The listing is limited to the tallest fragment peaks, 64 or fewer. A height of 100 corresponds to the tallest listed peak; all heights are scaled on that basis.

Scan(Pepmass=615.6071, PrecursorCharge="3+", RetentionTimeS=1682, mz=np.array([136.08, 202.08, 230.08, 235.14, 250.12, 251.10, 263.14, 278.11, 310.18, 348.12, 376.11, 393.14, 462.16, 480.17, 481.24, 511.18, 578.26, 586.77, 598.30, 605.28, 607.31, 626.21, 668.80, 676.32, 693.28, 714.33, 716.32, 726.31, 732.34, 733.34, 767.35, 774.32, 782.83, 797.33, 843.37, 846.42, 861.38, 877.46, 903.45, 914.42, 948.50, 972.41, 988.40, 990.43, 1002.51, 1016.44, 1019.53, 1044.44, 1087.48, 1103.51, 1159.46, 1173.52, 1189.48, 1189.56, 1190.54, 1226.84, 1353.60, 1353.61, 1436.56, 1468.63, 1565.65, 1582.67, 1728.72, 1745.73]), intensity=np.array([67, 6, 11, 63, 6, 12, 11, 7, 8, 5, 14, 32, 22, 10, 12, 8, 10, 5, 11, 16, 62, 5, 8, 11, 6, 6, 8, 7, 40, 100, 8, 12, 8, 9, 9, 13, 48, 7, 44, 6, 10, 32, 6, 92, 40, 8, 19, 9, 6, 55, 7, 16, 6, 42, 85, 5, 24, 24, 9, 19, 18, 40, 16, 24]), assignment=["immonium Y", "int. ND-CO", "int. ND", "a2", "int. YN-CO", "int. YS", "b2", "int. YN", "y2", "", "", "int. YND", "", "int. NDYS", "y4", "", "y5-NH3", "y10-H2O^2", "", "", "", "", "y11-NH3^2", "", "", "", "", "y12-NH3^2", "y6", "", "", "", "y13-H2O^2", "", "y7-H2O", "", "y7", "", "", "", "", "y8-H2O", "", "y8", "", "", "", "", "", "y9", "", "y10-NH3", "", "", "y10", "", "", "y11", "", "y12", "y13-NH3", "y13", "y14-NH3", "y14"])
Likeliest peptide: VYNDYSIEEHNGNYK
Match probability: 0.99
Runners-up: -
Mass error: -1.0 ppm | Protein's organism: Staphylococcus aureus | Residues the ladder does not order: H10-N11, G12-N13, Y14-K15
Looks chimeric with: QTVGIGAGQMNR/2 at m/z 616.31, with 605.28 is y5, 676.32 is y6, 733.34 is y7, 846.42 is y8, 903.45 is y9, 1002.51 is y10

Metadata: The sample material stems from Staphylococcus aureus. Experimental condition: extract: insoluble protein fraction, trypsin digest. Digested with trypsin. Spectrometer: Q Exactive.